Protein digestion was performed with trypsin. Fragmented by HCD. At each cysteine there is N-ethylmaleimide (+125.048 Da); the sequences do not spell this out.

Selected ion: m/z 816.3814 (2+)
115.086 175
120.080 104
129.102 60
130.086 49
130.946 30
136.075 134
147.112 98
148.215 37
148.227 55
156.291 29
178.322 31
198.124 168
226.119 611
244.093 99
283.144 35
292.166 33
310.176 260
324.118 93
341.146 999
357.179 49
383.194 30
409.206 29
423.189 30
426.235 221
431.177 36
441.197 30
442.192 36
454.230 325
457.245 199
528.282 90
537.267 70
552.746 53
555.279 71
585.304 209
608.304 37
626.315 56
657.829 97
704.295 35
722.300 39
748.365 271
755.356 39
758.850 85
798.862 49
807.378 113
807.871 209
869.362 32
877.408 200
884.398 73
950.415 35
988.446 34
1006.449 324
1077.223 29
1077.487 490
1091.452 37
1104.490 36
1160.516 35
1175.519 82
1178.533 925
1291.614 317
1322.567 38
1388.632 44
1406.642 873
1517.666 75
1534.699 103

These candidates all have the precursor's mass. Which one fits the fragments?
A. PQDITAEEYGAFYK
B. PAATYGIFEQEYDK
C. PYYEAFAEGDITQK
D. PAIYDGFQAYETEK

PQDITAEEYGAFYK, choice A. Matched b and y ions by option: 22 for A, 2 for B, 2 for C and 2 for D.

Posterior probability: 0.99
Fragment ions: 341.146: b3, 1178.533: y10, 1406.642: y12, 226.119: b2, 1077.487: y9, 454.230: b4, 1006.449: y8, 1291.614: y11, 748.365: y6, 310.176: y2, 426.235: a4, 585.304: y5, 807.871: prec-NH3²⁺, 877.408: y7, 457.245: y3, 198.124: a2, 136.075: imm. Y, 807.378: prec-H2O²⁺, 120.080: imm. F, 1534.699: y13, 244.093: int. QD, 147.112: y1, 324.118: b3-NH3, 528.282: y4, 758.850: y13-H2O²⁺, 1175.519: b11, 1517.666: y13-NH3, 884.398: b8, 555.279: b5, 537.267: b5-H2O, 129.102: y1-H2O, 626.315: b6, 357.179: int. QDI, 130.086: y1-NH3, 1388.632: y12-H2O, 755.356: b7, 608.304: b6-H2O, 1104.490: b10, 431.177: int. TAEE, 1160.516: y10-H2O, 988.446: y8-H2O, 292.166: y2-H2O